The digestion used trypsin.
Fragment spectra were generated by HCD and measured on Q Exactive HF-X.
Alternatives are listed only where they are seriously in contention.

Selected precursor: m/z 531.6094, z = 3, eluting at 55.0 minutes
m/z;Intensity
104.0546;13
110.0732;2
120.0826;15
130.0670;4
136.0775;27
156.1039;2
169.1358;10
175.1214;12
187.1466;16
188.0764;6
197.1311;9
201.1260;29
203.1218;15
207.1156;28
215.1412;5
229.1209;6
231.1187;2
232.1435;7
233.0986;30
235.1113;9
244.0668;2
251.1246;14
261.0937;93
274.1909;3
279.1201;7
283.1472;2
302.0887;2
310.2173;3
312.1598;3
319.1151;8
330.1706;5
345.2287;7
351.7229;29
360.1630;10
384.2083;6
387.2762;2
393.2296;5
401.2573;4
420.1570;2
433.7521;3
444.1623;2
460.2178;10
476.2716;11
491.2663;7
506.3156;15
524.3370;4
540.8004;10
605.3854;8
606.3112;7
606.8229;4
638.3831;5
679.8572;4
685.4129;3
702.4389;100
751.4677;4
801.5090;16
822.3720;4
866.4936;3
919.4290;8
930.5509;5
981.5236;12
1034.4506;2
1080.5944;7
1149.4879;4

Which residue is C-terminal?
Arginine, i.e. R.

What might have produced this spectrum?
AYFMVDDLNHLVR (prob. 0.99)

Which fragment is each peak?
207.1156 (a2) | 136.0775 (imm. Y) | 120.0826 (imm. F) | 104.0546 (imm. M) | 175.1214 (y1) | 981.5236 (y8) | 540.8004 (y9^2) | 235.1113 (b2) | 1080.5944 (y9) | 491.2663 (y8^2) | 638.3831 (y5) | 679.8572 (y11^2) | 751.4677 (y6) | 524.3370 (y4) | 866.4936 (y7) | 274.1909 (y2) | 433.7521 (y7^2) | 110.0732 (imm. H) | 387.2762 (y3)
Likely also present: MEVPVIFAR, 2+, precursor 531.30. Ions: 261.0937 (b2) | 360.1630 (b3) | 393.2296 (y3) | 506.3156 (y4) | 605.3854 (y5) | 702.4389 (y6) | 801.5090 (y7) | 930.5509 (y8)